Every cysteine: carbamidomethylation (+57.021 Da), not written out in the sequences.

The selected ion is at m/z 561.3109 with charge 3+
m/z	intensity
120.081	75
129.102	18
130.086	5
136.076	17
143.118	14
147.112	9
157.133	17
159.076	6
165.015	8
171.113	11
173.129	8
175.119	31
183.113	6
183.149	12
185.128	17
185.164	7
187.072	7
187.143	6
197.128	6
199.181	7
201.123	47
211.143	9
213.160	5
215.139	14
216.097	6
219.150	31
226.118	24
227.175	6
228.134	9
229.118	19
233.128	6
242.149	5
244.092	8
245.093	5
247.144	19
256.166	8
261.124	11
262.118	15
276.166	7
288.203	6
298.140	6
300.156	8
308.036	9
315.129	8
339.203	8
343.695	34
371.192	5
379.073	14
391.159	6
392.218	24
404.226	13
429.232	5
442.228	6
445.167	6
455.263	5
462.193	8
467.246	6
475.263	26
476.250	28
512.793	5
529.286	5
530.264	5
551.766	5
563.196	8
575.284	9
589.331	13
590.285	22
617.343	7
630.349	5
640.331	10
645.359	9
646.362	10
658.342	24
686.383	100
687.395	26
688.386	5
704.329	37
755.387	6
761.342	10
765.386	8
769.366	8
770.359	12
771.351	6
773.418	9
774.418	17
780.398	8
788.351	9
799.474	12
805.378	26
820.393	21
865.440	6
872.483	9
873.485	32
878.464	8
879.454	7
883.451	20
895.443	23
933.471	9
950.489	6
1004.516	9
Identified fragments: 175.119: y1 +R, 476.250: y4 +SVD, 589.331: y5 +L, 686.383: y6 +P, 343.695: y6++, 799.474: y7 +L, 512.793: y9++ +PQ, 187.072: b2 +AD, 658.342: b6, 755.387: b7 +P, 883.451: b8 +Q, 442.228: b8++, 455.263: y8-H2O++, 298.140: b3-NH3, 640.331: b6-H2O, 865.440: b8-H2O, 159.076: a2, 630.349: a6, 339.203: int(IPQ)
First choice: ADKETIPQLPLSVDR
Posterior probability: 0.99
Mods: none | Calculated monoisotopic mass: 1680.9046 Da | Mass error: +3.7 ppm | Cleavages seen: 8 of 14

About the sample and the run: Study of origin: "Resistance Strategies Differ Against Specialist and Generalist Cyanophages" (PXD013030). Sample details: organism: Synechococcus; treatment: cyanophage infection. Proteins were proteolysed with trypsin. Mass spectrometer Q Exactive, fragmentation HCD.